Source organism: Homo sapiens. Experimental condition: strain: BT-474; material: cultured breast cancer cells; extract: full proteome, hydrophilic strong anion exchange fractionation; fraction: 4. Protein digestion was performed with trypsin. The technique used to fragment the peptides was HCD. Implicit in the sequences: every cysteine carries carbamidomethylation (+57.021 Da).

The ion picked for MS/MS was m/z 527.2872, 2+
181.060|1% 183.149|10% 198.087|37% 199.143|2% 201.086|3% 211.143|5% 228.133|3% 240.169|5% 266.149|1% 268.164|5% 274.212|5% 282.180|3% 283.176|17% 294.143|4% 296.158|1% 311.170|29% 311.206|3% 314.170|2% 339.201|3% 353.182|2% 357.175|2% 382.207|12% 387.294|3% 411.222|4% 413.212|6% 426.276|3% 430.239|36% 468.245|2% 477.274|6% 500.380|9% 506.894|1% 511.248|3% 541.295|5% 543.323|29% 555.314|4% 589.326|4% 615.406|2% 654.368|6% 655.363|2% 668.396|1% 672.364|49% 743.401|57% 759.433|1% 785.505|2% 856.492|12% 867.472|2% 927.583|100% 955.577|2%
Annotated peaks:
183.15	int PL-CO
198.09	b2
201.09	int AE
211.14	int PL
282.18	int PLA
283.18	a3
296.16	int LAE-H2O
311.17	b3
314.17	int LAE
382.21	b4
411.22	int PLAE
413.21	y4-NH3
430.24	y4
477.27	y9(2+)
511.25	b5
543.32	y5
672.36	y6
743.40	y7
856.49	y8
Assignment: [Carbamyl]-GPLAELPSAR (secure)
PTMs: carbamylation on the N-terminus
Elemental formula: C45H76N14O15
Backbone bonds with an ion: 6 of 9
Protein: 182 kDa tankyrase-1-binding protein (TNKS1BP1, Q9C0C2)
Species: Homo sapiens
Observed mass: 1052.560 Da